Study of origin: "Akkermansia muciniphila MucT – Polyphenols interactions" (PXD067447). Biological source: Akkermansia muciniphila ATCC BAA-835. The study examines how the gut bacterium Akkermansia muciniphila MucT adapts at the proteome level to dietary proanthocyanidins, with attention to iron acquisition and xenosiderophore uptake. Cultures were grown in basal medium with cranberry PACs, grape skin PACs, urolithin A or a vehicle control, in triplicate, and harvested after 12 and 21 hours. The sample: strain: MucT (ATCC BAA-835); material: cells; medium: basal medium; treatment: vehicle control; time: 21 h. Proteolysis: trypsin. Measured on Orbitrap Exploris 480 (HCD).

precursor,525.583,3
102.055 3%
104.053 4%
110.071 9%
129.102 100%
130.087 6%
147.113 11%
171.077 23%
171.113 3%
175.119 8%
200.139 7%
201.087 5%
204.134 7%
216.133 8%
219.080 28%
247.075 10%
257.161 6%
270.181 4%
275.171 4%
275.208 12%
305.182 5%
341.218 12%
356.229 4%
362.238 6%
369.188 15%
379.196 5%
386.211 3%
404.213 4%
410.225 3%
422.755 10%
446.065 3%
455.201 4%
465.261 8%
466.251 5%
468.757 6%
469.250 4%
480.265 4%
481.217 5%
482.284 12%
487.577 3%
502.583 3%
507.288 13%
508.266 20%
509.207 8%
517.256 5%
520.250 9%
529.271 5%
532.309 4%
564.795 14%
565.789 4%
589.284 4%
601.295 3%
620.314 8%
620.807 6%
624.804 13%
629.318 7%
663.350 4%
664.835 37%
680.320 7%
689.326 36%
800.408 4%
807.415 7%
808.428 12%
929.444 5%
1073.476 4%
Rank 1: DMAEAKEHMKEGAK
Conf.: secure, 99%
Could also be: none found
PTMs: none | Explained intensity: 46% | Cleavages seen: 11 of 13 | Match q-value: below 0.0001 | From protein: Late embryogenesis abundant protein (Amuc_0882, B2UQI0) | Location: 36-49 | Precursor neutral mass: 1573.727 Da | Residues the ladder does not order: D1-M2, G12-A13
Marked peaks:
E immonium	102.06
M immonium	104.05
H immonium	110.07
y1-H2O	129.10
y1-NH3	130.09
y1	147.11
y2-H2O	200.14
a2	219.08
b2	247.08
y3-H2O	257.16
y3	275.17
y4	404.21
y9(2+)	529.27
y5	532.31
y10(2+)	564.80
y11-H2O(2+)	620.31
y11-NH3(2+)	620.81
y11(2+)	629.32
y6	663.35
y12(2+)	664.84
y7	800.41
y8	929.44